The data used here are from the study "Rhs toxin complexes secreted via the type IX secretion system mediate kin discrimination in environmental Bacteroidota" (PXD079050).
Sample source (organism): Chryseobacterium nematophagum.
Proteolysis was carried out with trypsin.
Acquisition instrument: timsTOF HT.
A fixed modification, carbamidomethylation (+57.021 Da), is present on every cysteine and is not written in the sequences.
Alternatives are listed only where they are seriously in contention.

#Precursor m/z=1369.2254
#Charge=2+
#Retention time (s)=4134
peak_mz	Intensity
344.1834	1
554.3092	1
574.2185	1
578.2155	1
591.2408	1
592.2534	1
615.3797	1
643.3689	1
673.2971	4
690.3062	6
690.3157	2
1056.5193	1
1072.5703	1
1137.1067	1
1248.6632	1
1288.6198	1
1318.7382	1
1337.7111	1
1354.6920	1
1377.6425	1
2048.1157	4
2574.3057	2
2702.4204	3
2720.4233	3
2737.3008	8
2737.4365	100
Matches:
1. QLM(+15.99)SDVPYGVLLSGGLDSSVISAITAK (confidence 60%)
Observed mass: 2736.436 Da
Peak labels: 574.2185 (b5-NH3+); 591.2408 (b5+); 673.2971 (b6-NH3+); 690.3157 (b6+); 1248.6632 (y25++); 1318.7382 (y14+); 2048.1157 (y21+); 2574.3057 (b26-NH3+); 2737.4365 (prec+)